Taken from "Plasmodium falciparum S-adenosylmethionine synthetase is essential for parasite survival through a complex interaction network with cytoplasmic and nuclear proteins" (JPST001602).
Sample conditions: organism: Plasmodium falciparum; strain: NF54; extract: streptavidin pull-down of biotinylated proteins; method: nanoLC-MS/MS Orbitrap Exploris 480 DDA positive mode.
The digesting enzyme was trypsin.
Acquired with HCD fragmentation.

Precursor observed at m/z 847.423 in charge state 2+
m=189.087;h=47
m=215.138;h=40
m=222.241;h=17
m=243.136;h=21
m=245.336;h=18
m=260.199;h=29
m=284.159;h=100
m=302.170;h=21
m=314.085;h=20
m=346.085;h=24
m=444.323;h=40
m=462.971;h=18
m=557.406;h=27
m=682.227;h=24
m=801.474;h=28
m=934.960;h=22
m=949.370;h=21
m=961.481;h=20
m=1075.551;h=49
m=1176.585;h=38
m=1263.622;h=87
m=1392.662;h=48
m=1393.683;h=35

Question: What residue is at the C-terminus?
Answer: Lysine [K].

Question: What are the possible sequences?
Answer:
1. STIESTNC[Carbamidomethyl]DEIALLK - 0.99

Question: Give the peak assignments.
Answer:
189.09 → b2
215.14 → int TI
243.14 → int IE
260.20 → y2
284.16 → b3-H2O
302.17 → b3
444.32 → y4
557.41 → y5
801.47 → y7
1075.55 → y9
1176.59 → y10
1263.62 → y11
1392.66 → y12

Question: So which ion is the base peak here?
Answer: That's b3-H2O at m/z 284.159, in other words the first 3 residues (STI), charge 1+ after loss of water.